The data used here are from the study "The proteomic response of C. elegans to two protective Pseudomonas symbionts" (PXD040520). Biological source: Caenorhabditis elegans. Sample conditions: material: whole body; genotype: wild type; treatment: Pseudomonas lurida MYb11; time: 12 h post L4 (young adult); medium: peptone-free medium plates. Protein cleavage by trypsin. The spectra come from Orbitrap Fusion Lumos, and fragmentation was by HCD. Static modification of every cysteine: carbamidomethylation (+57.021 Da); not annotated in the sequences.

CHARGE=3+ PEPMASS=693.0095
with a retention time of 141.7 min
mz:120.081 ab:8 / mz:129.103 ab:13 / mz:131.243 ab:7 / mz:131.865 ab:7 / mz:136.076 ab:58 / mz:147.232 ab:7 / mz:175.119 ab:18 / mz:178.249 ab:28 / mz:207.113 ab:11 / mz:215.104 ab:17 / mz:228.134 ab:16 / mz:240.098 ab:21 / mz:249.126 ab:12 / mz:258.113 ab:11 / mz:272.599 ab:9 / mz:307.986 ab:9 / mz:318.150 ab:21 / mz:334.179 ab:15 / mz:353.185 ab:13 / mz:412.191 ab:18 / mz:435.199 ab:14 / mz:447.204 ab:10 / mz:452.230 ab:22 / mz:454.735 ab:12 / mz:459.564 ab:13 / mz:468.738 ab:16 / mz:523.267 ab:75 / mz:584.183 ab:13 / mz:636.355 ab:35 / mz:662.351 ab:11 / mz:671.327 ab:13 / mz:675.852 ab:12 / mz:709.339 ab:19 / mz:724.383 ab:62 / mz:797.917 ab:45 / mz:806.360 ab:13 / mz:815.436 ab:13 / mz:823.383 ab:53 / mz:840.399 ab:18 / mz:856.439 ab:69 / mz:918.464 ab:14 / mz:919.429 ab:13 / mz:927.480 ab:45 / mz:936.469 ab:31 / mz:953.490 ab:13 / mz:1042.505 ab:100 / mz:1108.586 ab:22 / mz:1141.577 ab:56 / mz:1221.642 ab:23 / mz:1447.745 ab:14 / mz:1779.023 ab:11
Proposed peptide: FTQGFQNIVDAYGIANYR
Posterior probability: 99%
Mods: none; Formula: C95H137N25O28; Backbone bonds with an ion: 11 of 17; Protein's organism: Caenorhabditis elegans; Neutral mass: 2076.007 Da; Order not shown by the fragments: F1-T2, Q3-Q6, Y12-G13, N16-Y17
Peak annotations:
120.081,imm(F)
136.076,imm(Y)
175.119,y(1)
215.104,int(VD)
249.126,b(2)
334.179,int(YGI)
447.204,int(GFQN)
452.230,y(3)
523.267,y(4)
636.355,y(5)
675.852,y(12)-H2O++
709.339,b(6)
806.360,b(7)-NH3
823.383,b(7)
856.439,y(7)
918.464,b(8)-H2O
927.480,y(8)
936.469,b(8)
1042.505,y(9)
1141.577,y(10)